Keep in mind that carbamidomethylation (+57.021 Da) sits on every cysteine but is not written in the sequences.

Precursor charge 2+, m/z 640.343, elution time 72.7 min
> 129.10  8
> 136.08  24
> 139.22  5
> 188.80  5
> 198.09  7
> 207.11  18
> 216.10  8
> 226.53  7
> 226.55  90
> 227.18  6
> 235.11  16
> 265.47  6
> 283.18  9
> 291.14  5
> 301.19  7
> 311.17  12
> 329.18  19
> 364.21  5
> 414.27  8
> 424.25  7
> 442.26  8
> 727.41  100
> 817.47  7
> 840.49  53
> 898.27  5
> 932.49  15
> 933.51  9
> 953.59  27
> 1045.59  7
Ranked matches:
1. YAIDTIVEEVK, probability 0.90
PTMs: none | Elemental formula: C58H94N12O20 | Calculated mass: 1278.6707 Da | Source protein: Adenine phosphoribosyltransferase (apt, A0A7V4KBV7) | Protein positions: 35-45
Fragment ions:
817.47: y7
932.49: y8 +D
1045.59: y9 +I
235.11: b2 +YA
129.10: y1-H2O
207.11: a2
136.08: imm Y

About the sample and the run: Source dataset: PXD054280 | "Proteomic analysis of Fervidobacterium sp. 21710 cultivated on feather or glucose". The study asks which enzymes the thermophilic anaerobic bacterium Fervidobacterium sp. 21710 uses to degrade chicken feather keratin. Cells were grown with feather or glucose as sole carbon source, and both the cellular proteome and the exoproteome were analysed by label-free shotgun proteomics and compared between feather and glucose cultures. Recorded for this sample: organism: Fervidobacterium sp; strain: DSM 21710; genome: CP126500. Proteins were digested with trypsin. Instrument of acquisition: Orbitrap Exploris 480.